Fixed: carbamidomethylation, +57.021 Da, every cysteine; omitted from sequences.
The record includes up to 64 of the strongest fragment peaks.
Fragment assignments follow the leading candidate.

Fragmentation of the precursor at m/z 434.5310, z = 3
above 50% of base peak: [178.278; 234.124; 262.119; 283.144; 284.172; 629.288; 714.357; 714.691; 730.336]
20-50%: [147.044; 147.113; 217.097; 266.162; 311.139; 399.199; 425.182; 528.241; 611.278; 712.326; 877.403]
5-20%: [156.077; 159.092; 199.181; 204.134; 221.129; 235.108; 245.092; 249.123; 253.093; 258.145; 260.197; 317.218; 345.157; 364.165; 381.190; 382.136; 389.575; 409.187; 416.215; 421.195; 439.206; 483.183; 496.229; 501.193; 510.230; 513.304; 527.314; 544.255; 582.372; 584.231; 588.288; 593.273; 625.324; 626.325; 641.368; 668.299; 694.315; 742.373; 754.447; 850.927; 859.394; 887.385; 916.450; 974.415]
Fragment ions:
ion	m/z
y1	147.113
int FT-CO	221.129
int FN-CO	234.124
int FT	249.123
int DH	253.093
int FN	262.119
y2-H2O	266.162
a2	283.144
y2	284.172
b2	311.139
y3-H2O	381.190
int EDH	382.136
y3	399.199
int FNF	409.187
b3	425.182
y7^2	439.206
int TEDH	483.183
y8^2	496.229
y4-H2O	510.230
y4	528.241
y5-H2O	611.278
y5	629.288
y6-H2O	712.326
y6	730.336
y7-H2O	859.394
y7	877.403
y8-NH3	974.415
Leading candidate: YFNFTTEDHK, confident, 99%
PTMs: none; Precursor error: -1.0 ppm; Matched intensity: 60%; Bond coverage: 8 of 9; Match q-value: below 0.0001; From protein: Protection of telomeres protein 1 (POT1, Q9NUX5); Species: Homo sapiens; Observed mass: 1300.571 Da; Residues whose order the peaks leave open: Y1-F2

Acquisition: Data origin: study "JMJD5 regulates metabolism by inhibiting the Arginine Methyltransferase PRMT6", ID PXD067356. The study covers Homo sapiens and Mus musculus. Sample details: genotype: JMJD5 catalytically dead mutant. Protein digestion was performed with trypsin. The instrument was Orbitrap Fusion Lumos, and the fragmentation method was HCD.